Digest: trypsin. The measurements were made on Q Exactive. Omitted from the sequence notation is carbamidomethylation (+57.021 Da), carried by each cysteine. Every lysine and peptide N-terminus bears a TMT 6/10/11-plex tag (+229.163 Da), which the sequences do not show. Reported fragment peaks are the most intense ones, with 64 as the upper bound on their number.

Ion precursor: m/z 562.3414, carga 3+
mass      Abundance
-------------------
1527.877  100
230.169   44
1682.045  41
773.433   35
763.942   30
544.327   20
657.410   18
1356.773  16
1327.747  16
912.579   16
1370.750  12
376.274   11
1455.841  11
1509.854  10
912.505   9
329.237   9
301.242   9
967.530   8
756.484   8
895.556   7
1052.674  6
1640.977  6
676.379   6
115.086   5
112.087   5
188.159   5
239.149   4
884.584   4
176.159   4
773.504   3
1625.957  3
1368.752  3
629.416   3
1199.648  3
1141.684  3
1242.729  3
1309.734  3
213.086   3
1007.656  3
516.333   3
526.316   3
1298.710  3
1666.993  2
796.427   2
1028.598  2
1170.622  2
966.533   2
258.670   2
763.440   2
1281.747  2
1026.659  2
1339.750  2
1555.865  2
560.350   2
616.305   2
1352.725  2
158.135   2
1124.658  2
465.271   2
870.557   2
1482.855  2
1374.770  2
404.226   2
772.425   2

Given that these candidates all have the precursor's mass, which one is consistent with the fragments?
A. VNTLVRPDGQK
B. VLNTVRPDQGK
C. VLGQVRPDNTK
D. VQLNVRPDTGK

It's A: VNTLVRPDGQK. Matching b and y ions: 15 for A, 12 for B, 4 for C and 4 for D.

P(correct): 99%
Peak assignments: 230.169 cleaved tag, 773.433 y5, 544.327 b3, 657.410 b4, 1356.773 y10, 912.579 b6, 376.274 y1, 912.505 y6-NH3, 329.237 b1, 301.242 a1, 756.484 b5, 895.556 b6-NH3, 676.379 y4, 112.087 R-NH3 immonium, 884.584 a6, 629.416 a4, 1141.684 y8, 1242.729 y9, 1309.734 b10, 516.333 a3, 526.316 b3-H2O, 1028.598 y7, 1281.747 a10, 1339.750 y10-NH3, 1124.658 b8, 465.271 y6++